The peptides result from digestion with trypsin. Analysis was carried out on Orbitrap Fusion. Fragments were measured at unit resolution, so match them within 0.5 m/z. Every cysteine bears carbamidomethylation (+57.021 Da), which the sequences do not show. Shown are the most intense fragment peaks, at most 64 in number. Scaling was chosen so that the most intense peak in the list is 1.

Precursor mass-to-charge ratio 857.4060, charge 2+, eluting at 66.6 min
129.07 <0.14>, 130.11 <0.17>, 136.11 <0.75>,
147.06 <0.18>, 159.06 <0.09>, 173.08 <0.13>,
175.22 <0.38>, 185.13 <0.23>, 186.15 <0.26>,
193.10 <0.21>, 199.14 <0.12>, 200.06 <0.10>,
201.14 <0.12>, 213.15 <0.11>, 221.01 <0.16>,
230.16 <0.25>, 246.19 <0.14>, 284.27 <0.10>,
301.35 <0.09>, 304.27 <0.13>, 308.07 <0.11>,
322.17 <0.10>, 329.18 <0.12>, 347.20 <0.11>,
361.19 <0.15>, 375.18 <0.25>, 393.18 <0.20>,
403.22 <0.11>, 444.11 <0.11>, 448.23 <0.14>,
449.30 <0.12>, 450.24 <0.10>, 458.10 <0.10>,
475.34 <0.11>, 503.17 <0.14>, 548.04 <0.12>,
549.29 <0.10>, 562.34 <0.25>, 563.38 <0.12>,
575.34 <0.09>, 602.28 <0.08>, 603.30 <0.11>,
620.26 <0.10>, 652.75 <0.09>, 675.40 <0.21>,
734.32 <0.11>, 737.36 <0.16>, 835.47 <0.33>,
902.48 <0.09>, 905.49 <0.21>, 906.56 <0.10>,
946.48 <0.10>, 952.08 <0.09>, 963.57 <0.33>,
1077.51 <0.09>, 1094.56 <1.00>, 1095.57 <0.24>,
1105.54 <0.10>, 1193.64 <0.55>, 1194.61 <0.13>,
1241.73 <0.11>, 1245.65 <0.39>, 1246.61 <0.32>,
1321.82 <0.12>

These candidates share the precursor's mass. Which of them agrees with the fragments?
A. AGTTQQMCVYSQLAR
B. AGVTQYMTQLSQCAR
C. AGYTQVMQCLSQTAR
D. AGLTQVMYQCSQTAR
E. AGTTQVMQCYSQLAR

Option C: AGYTQVMQCLSQTAR. Matches among the b and y ions: 5 for A, 9 for B, 15 for C, 6 for D and 6 for E.

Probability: 0.99
Peak identities:
129.07 b_2
136.11 immonium Y
175.22 y_1
246.19 y_2
347.20 y_3
375.18 b_4-H2O
393.18 b_4
475.34 y_4
503.17 b_5-H2O
548.04 y_9(2+)
562.34 y_5
563.38 y_5 M+1
602.28 b_6-H2O
603.30 b_6-NH3
620.26 b_6
675.40 y_6
734.32 b_7-NH3
835.47 y_7
946.48 y_8-NH3
963.57 y_8
1077.51 y_9-NH3
1094.56 y_9
1095.57 y_9 M+1
1193.64 y_10
1194.61 y_10 M+1
1321.82 y_11